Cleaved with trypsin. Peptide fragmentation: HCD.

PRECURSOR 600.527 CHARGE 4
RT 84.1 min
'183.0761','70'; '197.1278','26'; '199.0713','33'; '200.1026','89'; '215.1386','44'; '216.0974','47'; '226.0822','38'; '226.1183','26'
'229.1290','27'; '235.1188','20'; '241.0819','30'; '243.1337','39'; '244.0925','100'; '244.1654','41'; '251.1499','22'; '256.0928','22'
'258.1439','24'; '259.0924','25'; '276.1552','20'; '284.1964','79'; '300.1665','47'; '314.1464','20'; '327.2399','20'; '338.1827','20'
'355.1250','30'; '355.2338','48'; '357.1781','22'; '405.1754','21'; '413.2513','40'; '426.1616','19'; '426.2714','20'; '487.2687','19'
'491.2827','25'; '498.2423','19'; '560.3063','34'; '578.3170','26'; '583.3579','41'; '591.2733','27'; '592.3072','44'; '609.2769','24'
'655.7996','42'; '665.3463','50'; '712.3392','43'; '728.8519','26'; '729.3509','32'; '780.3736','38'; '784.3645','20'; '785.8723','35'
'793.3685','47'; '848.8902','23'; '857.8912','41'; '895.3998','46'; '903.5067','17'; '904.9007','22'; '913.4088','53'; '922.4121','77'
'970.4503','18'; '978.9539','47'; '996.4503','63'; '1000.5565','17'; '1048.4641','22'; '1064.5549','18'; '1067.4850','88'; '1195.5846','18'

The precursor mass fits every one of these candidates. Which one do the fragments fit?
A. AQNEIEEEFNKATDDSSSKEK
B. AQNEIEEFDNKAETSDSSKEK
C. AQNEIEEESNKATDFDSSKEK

A, that is, AQNEIEEEFNKATDDSSSKEK. Matched b and y ions stand at 16 for A, 10 for B and 10 for C.

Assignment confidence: 0.99
Peak labels: b2-17 (183.0761), b2 (200.1026), int(EI-28) (215.1386), int(NE-28) (216.0974), int(NE-18) (226.0822), int(EE-18) (241.0819), int(EI) (243.1337), int(NE) (244.0925), y2-18 (258.1439), int(EE) (259.0924), y2 (276.1552), b3 (314.1464), int(NEI) (357.1781), b4-17 (426.1616), y4 (491.2827), y5-18 (560.3063), y5 (578.3170), y6 (665.3463), y13^2 (728.8519), y13^2 13C (729.3509), y7 (780.3736), y14-18^2 (784.3645), y14^2 (793.3685), y15-18^2 (848.8902), y15^2 (857.8912), y8 (895.3998), y16-18^2 (913.4088), y16^2 (922.4121), y17-17^2 (970.4503), y17^2 (978.9539), y9 (996.4503), y10 (1067.4850), y11 (1195.5846)